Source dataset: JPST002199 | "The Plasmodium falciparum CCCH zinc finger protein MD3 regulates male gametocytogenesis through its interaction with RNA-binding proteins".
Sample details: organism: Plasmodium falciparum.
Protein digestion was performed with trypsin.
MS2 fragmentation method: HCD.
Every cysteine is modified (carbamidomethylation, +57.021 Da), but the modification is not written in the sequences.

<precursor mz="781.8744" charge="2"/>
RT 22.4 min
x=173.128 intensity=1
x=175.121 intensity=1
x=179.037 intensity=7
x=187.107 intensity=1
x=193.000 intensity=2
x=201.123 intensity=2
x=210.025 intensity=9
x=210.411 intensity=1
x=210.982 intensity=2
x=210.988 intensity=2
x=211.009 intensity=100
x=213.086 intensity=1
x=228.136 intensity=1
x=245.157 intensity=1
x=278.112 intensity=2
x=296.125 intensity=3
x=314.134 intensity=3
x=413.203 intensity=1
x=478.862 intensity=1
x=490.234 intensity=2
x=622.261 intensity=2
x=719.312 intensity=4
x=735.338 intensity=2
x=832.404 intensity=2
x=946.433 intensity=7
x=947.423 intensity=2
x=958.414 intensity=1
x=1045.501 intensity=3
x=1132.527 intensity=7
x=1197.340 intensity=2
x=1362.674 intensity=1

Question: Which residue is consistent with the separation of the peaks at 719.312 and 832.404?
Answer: The residue matching the gap of 113.092 is leucine or isoleucine (L/I), residue mass 113.084.

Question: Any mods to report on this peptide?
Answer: Modifications to report: none.

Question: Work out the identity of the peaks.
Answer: 175.121 y1, 490.234 y4, 719.312 y6, 832.404 y7, 946.433 y8, 1045.501 y9, 1132.527 y10, 213.086 b2-H2O, 314.134 b3-H2O, 413.203 b4-H2O

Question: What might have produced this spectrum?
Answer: ETTVSVNINDSNNR
Probability: 0.99
Alternative assignments: none

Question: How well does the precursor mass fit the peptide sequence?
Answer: Theory gives m/z 781.8739; the error is then +0.7 ppm.